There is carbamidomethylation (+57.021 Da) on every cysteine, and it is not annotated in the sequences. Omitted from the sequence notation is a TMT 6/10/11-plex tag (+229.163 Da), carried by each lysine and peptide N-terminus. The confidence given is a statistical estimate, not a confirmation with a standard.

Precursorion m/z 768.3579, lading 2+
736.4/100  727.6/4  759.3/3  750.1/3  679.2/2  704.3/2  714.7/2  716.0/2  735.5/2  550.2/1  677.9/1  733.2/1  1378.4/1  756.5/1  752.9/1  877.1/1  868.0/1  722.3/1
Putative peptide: CECNM(ox)GYK
Match confidence: 60%
Measured neutral mass: 1534.701 Da
Annotated peaks: 679.2 b3 | 759.3 precursor-H2O^2

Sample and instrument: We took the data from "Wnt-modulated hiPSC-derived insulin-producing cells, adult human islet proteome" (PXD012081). Sample species: Homo sapiens. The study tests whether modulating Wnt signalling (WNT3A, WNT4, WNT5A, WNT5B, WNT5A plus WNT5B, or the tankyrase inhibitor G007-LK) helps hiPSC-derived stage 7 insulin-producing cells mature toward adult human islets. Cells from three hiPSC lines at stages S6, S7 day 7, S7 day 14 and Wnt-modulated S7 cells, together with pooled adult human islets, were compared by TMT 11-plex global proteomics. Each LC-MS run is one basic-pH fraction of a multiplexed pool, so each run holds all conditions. Conditions of this sample: run type: fraction series; material: hiPSC-derived pancreatic endocrine cells and adult pancreatic islets (mixed in TMT pool); extract: basic pH reversed-phase peptide fraction. Protein digestion was performed with trypsin. MS instrument: Orbitrap Fusion | fragmentation: CID. Fragment masses are of low resolution, good to about 0.5 m/z.